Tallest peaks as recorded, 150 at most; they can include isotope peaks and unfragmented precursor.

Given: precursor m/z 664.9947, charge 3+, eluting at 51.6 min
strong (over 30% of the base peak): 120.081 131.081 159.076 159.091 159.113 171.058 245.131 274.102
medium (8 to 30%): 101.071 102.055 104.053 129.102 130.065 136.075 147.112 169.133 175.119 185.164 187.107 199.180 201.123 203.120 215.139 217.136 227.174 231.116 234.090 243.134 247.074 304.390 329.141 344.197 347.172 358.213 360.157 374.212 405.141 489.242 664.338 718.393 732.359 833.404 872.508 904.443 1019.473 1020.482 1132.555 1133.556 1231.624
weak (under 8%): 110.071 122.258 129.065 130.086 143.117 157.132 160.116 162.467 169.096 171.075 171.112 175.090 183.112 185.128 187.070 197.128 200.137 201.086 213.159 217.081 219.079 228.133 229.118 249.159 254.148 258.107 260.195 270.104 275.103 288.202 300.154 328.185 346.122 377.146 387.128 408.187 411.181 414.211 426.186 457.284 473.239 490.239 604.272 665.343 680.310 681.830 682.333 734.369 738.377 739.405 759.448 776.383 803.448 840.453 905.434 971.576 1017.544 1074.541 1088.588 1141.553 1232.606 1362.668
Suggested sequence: SADMILMVLDATKDDAQR, very high
Formula: C82H141N23O30S2 | Share of listed intensity explained: 42% | Bond coverage: 15 of 17
Fragment annotation: y1 = 175.119; y3 = 374.212; y4 = 489.242; y5 = 604.272; y6 = 732.359; y7 = 833.404; y8 = 904.443; y9 = 1019.473; y10 = 1132.555; y11 = 1231.624; y12 = 1362.668; y12++ = 681.830; y13++ = 738.377; b2 = 159.076; b3 = 274.102; b4 = 405.141; b4-H2O = 387.128; a2 = 131.081; a4 = 377.146; internal LDA = 300.154; internal VLD = 328.185; internal LMV = 344.197; internal MIL = 358.213; internal DMI = 360.157; internal ILMV = 457.284; internal DMIL = 473.239; imm(Q) = 101.071; imm(M) = 104.053; b3 isotope = 275.103; y12++ isotope = 682.333; y9 isotope = 1020.482; y10 isotope = 1133.556

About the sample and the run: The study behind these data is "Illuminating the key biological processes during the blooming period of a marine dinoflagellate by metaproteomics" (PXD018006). The sample under study is from Prorocentrum donghaiense. Recorded for this sample: material: cells (field phytoplankton); setting: coastal sea, dinoflagellate bloom area; extract: tryptic peptides, high-pH reversed-phase fraction. Protease: trypsin. Instrument and fragmentation method: Q Exactive HF, HCD.